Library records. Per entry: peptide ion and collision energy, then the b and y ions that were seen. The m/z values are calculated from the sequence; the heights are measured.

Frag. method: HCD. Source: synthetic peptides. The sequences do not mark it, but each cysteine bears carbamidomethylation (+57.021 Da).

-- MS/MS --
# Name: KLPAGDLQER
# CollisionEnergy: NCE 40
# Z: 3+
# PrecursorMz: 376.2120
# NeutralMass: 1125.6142
m/z:175.119 | ab:100 | ion:y(1); m/z:242.186 | ab:13 | ion:b(2); m/z:304.162 | ab:52 | ion:y(2); m/z:339.239 | ab:10 | ion:b(3); m/z:410.276 | ab:5 | ion:b(4); m/z:432.220 | ab:80 | ion:y(3); m/z:467.298 | ab:3 | ion:b(5); m/z:545.304 | ab:26 | ion:y(4)
m/z:582.325 | ab:15 | ion:b(6); m/z:660.331 | ab:3 | ion:y(5); m/z:717.353 | ab:6 | ion:y(6)

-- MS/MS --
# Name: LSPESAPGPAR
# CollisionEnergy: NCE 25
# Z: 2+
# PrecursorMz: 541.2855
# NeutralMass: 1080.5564
m/z:201.123 | ab:3 | ion:b(2); m/z:441.227 | ab:100 | ion:y(9)^2+; m/z:484.743 | ab:5 | ion:y(10)^2+; m/z:497.283 | ab:11 | ion:y(5); m/z:568.320 | ab:2 | ion:y(6); m/z:585.288 | ab:1 | ion:b(6); m/z:655.352 | ab:6 | ion:y(7); m/z:784.395 | ab:2 | ion:y(8)
m/z:881.448 | ab:6 | ion:y(9)

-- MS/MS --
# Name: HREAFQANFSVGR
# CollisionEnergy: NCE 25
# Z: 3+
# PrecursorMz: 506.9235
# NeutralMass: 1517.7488
m/z:175.119 | ab:6 | ion:y(1); m/z:232.140 | ab:8 | ion:y(2); m/z:247.627 | ab:3 | ion:b(4)^2+; m/z:283.158 | ab:4 | ion:y(5)^2+; m/z:294.167 | ab:1 | ion:b(2); m/z:321.161 | ab:11 | ion:b(5)^2+; m/z:331.209 | ab:14 | ion:y(3); m/z:340.180 | ab:3 | ion:y(6)^2+
m/z:375.698 | ab:2 | ion:y(7)^2+; m/z:385.191 | ab:100 | ion:b(6)^2+; m/z:418.241 | ab:56 | ion:y(4); m/z:420.709 | ab:60 | ion:b(7)^2+; m/z:439.728 | ab:2 | ion:y(8)^2+; m/z:477.731 | ab:61 | ion:b(8)^2+; m/z:494.247 | ab:6 | ion:b(4); m/z:551.265 | ab:19 | ion:b(9)^2+
m/z:565.309 | ab:47 | ion:y(5); m/z:594.781 | ab:5 | ion:b(10)^2+; m/z:641.315 | ab:20 | ion:b(5); m/z:679.352 | ab:48 | ion:y(6); m/z:691.352 | ab:3 | ion:y(12)^2+; m/z:750.389 | ab:40 | ion:y(7); m/z:769.374 | ab:14 | ion:b(6); m/z:840.411 | ab:11 | ion:b(7)
m/z:878.448 | ab:4 | ion:y(8); m/z:954.454 | ab:6 | ion:b(8)

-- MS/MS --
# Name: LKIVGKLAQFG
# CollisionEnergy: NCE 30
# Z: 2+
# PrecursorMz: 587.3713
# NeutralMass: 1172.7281
m/z:223.108 | ab:31 | ion:y(2); m/z:242.186 | ab:100 | ion:b(2); m/z:351.166 | ab:5 | ion:y(3); m/z:355.270 | ab:52 | ion:b(3); m/z:412.292 | ab:3 | ion:b(8)^2+; m/z:422.203 | ab:3 | ion:y(4); m/z:454.339 | ab:16 | ion:b(4); m/z:476.321 | ab:6 | ion:b(9)^2+
m/z:511.360 | ab:14 | ion:b(5); m/z:530.829 | ab:37 | ion:y(10)^2+; m/z:535.287 | ab:4 | ion:y(5); m/z:549.855 | ab:6 | ion:b(10)^2+; m/z:639.455 | ab:4 | ion:b(6); m/z:663.382 | ab:7 | ion:y(6); m/z:720.404 | ab:53 | ion:y(7); m/z:819.472 | ab:72 | ion:y(8)
m/z:823.576 | ab:5 | ion:b(8); m/z:932.556 | ab:88 | ion:y(9); m/z:951.635 | ab:12 | ion:b(9); m/z:1060.651 | ab:2 | ion:y(10)

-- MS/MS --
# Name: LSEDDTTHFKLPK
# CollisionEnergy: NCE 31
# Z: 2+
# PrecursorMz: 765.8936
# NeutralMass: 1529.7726
m/z:147.113 | ab:11 | ion:y(1); m/z:201.123 | ab:10 | ion:b(2); m/z:244.166 | ab:100 | ion:y(2); m/z:357.250 | ab:17 | ion:y(3); m/z:445.193 | ab:3 | ion:b(4); m/z:485.345 | ab:7 | ion:y(4); m/z:543.801 | ab:6 | ion:y(9)^2+; m/z:560.220 | ab:3 | ion:b(5)
m/z:587.772 | ab:2 | ion:b(10)^2+; m/z:601.314 | ab:9 | ion:y(10)^2+; m/z:632.413 | ab:8 | ion:y(5); m/z:644.314 | ab:2 | ion:b(11)^2+; m/z:665.836 | ab:16 | ion:y(11)^2+; m/z:692.841 | ab:5 | ion:b(12)^2+; m/z:709.352 | ab:30 | ion:y(12)^2+; m/z:769.472 | ab:7 | ion:y(6)
m/z:870.520 | ab:8 | ion:y(7); m/z:899.374 | ab:8 | ion:b(8); m/z:971.567 | ab:9 | ion:y(8); m/z:1046.443 | ab:7 | ion:b(9); m/z:1174.537 | ab:19 | ion:b(10); m/z:1201.621 | ab:7 | ion:y(10); m/z:1287.622 | ab:21 | ion:b(11); m/z:1330.664 | ab:6 | ion:y(11)
m/z:1417.696 | ab:4 | ion:y(12)

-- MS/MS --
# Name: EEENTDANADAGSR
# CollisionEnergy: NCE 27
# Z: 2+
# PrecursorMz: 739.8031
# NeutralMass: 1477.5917
m/z:175.119 | ab:6 | ion:y(1); m/z:259.092 | ab:30 | ion:b(2); m/z:262.151 | ab:8 | ion:y(2); m/z:319.172 | ab:35 | ion:y(3); m/z:388.135 | ab:16 | ion:b(3); m/z:390.210 | ab:46 | ion:y(4); m/z:489.218 | ab:2 | ion:y(10)^2+; m/z:502.178 | ab:6 | ion:b(4)
m/z:505.237 | ab:47 | ion:y(5); m/z:546.239 | ab:4 | ion:y(11)^2+; m/z:576.274 | ab:52 | ion:y(6); m/z:603.226 | ab:13 | ion:b(5); m/z:610.761 | ab:12 | ion:y(12)^2+; m/z:675.282 | ab:2 | ion:y(13)^2+; m/z:690.317 | ab:81 | ion:y(7); m/z:718.253 | ab:7 | ion:b(6)
m/z:761.354 | ab:79 | ion:y(8); m/z:789.290 | ab:3 | ion:b(7); m/z:876.381 | ab:100 | ion:y(9); m/z:903.333 | ab:3 | ion:b(8); m/z:974.370 | ab:2 | ion:b(9); m/z:977.428 | ab:58 | ion:y(10); m/z:1089.397 | ab:2 | ion:b(10); m/z:1091.471 | ab:46 | ion:y(11)
m/z:1220.514 | ab:24 | ion:y(12)

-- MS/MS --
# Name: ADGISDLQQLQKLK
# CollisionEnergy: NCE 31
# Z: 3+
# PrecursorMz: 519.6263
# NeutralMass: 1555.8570
m/z:147.113 | ab:13 | ion:y(1); m/z:187.071 | ab:27 | ion:b(2); m/z:244.093 | ab:15 | ion:b(3); m/z:260.197 | ab:10 | ion:y(2); m/z:388.292 | ab:9 | ion:y(3); m/z:443.279 | ab:2 | ion:y(7)^2+; m/z:444.209 | ab:2 | ion:b(5); m/z:499.821 | ab:15 | ion:y(8)^2+
m/z:516.350 | ab:9 | ion:y(4); m/z:557.335 | ab:10 | ion:y(9)^2+; m/z:600.851 | ab:100 | ion:y(10)^2+; m/z:629.434 | ab:12 | ion:y(5); m/z:657.393 | ab:12 | ion:y(11)^2+; m/z:685.904 | ab:70 | ion:y(12)^2+; m/z:743.417 | ab:29 | ion:y(13)^2+; m/z:757.493 | ab:17 | ion:y(6)
m/z:885.552 | ab:13 | ion:y(7); m/z:998.636 | ab:7 | ion:y(8); m/z:1113.663 | ab:4 | ion:y(9); m/z:1200.695 | ab:10 | ion:y(10)

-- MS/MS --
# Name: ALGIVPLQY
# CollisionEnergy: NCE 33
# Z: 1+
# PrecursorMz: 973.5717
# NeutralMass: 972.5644
m/z:185.128 | ab:5 | ion:b(2); m/z:242.150 | ab:34 | ion:b(3); m/z:310.140 | ab:42 | ion:y(2); m/z:355.234 | ab:35 | ion:b(4); m/z:423.224 | ab:7 | ion:y(3); m/z:454.302 | ab:10 | ion:b(5); m/z:520.277 | ab:100 | ion:y(4); m/z:551.355 | ab:5 | ion:b(6)
m/z:619.345 | ab:17 | ion:y(5)

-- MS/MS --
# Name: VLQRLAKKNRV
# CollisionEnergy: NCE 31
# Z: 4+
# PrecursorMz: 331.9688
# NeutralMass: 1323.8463
m/z:213.160 | ab:1 | ion:b(2); m/z:258.666 | ab:8 | ion:y(4)^2+; m/z:274.187 | ab:2 | ion:y(2); m/z:322.714 | ab:6 | ion:y(5)^2+; m/z:358.232 | ab:2 | ion:y(6)^2+; m/z:371.572 | ab:37 | ion:y(9)^3+; m/z:388.230 | ab:32 | ion:y(3); m/z:403.263 | ab:2 | ion:b(10)^3+
m/z:409.267 | ab:100 | ion:y(10)^3+; m/z:414.774 | ab:2 | ion:y(7)^2+; m/z:492.825 | ab:11 | ion:y(8)^2+; m/z:516.325 | ab:44 | ion:y(4); m/z:556.854 | ab:43 | ion:y(9)^2+; m/z:644.420 | ab:10 | ion:y(5); m/z:715.457 | ab:3 | ion:y(6); m/z:828.541 | ab:1 | ion:y(7)

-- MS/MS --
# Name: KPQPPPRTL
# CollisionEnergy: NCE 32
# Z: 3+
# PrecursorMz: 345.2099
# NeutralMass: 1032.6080
m/z:177.610 | ab:2 | ion:b(3)^2+; m/z:226.155 | ab:14 | ion:b(2); m/z:233.150 | ab:2 | ion:y(2); m/z:292.182 | ab:2 | ion:y(5)^2+; m/z:354.214 | ab:49 | ion:b(3); m/z:389.251 | ab:8 | ion:y(3); m/z:451.266 | ab:21 | ion:b(4); m/z:486.303 | ab:100 | ion:y(4)
m/z:583.356 | ab:25 | ion:y(5); m/z:680.409 | ab:5 | ion:y(6)